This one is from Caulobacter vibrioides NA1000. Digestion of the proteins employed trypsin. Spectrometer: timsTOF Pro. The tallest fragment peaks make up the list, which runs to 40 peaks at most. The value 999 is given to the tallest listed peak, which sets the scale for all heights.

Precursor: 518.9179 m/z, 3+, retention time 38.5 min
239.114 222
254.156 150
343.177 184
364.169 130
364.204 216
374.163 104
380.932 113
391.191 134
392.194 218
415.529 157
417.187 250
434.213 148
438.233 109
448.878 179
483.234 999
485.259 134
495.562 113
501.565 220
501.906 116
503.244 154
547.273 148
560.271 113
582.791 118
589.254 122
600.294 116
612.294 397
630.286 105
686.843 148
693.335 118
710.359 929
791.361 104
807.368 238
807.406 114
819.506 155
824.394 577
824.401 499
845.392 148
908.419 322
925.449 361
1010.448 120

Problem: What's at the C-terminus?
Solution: Phenylalanine [F].

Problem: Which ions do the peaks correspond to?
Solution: 391.191 [y3 +PQF]; 710.359 [y5 +YR]; 824.401 [y6 +N]; 925.449 [y7 +T]; 239.114 [b2 +HT]; 483.234 [b4 +PF]; 845.392 [b7 +FTN]; 693.335 [y5-NH3]; 807.368 [y6-NH3]; 908.419 [y7-NH3]; 612.294 [b5-H2O]; 392.194 [int(PFF)]; 434.213 [int(NYR)]

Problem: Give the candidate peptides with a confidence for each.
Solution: HTPFFTNYRPQF [99%]

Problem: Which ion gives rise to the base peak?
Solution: What appears at m/z 483.234 is b4, namely the first 4 residues (HTPF), charge 1+.

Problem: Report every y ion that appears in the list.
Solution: y3, y5, y6 and y7.

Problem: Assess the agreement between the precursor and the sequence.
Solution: Calculation gives m/z 518.9211, hence an error of -6.2 ppm.

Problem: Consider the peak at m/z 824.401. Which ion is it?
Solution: m/z 824.401: y6, the last 6 residues (NYRPQF), charge 1+.